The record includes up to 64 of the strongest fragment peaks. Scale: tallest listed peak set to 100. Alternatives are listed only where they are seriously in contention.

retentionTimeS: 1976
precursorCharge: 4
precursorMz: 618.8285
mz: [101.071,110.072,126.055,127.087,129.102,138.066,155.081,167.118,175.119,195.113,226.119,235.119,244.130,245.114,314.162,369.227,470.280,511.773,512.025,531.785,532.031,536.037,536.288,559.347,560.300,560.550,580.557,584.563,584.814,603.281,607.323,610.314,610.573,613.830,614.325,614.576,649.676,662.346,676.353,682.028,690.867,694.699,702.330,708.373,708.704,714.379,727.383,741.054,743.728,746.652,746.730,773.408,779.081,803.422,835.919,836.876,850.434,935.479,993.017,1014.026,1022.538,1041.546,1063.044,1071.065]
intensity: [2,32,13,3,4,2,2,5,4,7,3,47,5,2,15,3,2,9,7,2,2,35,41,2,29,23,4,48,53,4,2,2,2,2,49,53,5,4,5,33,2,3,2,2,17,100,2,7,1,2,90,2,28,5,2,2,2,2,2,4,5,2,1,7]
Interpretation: HPPPPQGRPQGPPQQGGHPRPPR (confidence 99%)
Modifications: none; Chemical formula: C108H166N40O28; Monoisotopic mass: 2471.2795 Da; Precursor error: +2.2 ppm; Intensity explained: 86%; Bonds covered: 10 of 22; Protein: Salivary acidic proline-rich phosphoprotein 1/2 (PRH1, P02810); Measured neutral mass: 2471.285 Da
Fragment ions: 101.07 imm(Q); 110.07 imm(H); 127.09 GP-CO internal; 155.08 GP internal; 167.12 PP-CO internal; 175.12 y1; 195.11 PP internal; 226.12 PQ internal; 235.12 b2; 314.16 b3-H2O; 369.23 y3; 536.04 y20^4+; 536.29 y20^4+ 13C; 560.30 y21^4+; 560.55 y21^4+ 13C; 584.56 y22^4+; 584.81 y22^4+ 13C; 613.83 y11^2+; 614.33 p-H2O^4+; 614.58 p-NH3^4+; 649.68 y18^3+; 682.03 y19^3+; 690.87 y13^2+; 714.38 y20^3+; 727.38 b14-H2O^2+; 746.73 y21^3+; 779.08 y22^3+; 803.42 y15^2+; 850.43 b8-NH3; 1014.03 y19-NH3^2+; 1022.54 y19^2+; 1071.07 y20^2+

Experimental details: The biological source of the sample is Homo sapiens. Sample conditions: material: stimulated saliva; extract: LysC and trypsin digest; method: nano-LC C18 reversed phase, Q Exactive HF, top12 DDA HCD. The data were collected using HCD fragmentation.